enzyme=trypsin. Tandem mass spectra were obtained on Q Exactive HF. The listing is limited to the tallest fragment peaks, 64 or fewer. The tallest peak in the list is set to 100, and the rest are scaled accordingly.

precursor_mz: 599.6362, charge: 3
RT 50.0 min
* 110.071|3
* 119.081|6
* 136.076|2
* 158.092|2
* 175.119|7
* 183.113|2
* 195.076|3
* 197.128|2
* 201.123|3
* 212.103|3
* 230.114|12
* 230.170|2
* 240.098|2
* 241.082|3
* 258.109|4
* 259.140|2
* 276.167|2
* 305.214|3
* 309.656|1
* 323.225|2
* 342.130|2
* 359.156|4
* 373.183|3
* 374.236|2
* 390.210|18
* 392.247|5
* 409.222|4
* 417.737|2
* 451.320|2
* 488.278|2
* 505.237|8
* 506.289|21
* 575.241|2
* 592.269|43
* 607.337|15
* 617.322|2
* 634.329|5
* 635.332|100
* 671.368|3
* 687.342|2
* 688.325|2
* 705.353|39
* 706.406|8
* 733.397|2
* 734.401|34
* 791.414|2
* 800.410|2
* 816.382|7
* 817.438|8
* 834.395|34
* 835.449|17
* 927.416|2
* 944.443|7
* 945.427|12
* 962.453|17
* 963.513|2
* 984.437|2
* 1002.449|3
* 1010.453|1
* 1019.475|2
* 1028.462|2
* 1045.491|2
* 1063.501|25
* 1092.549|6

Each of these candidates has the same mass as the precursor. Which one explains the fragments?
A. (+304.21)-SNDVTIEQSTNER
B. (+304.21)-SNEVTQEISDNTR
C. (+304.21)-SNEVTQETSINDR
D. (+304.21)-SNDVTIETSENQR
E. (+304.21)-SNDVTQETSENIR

Result: B, (+304.21)-SNEVTQEISDNTR.

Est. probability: 99%
Peak assignments: 175.119 [y1]; 276.167 [y2]; 390.210 [y3]; 505.237 [y4]; 592.269 [y5]; 705.353 [y6]; 834.395 [y7]; 962.453 [y8]; 1063.501 [y9]; 392.247 [b1]; 506.289 [b2]; 635.332 [b3]; 734.401 [b4]; 835.449 [b5]; 963.513 [b6]; 1092.549 [b7]; 158.092 [y1-NH3]; 259.140 [y2-NH3]; 373.183 [y3-NH3]; 575.241 [y5-NH3]; 687.342 [y6-H2O]; 688.325 [y6-NH3]; 816.382 [y7-H2O]; 944.443 [y8-H2O]; 945.427 [y8-NH3]; 1045.491 [y9-H2O]; 488.278 [b2-H2O]; 617.322 [b3-H2O]; 817.438 [b5-H2O]; 607.337 [a3]; 706.406 [a4]; 183.113 [internal VT-H2O]; 201.123 [internal VT]; 212.103 [internal TQ-H2O]; 230.114 [internal TQ]; 240.098 [internal QE-H2O]; 258.109 [internal QE]; 359.156 [internal TQE]; 305.214 [whole tag]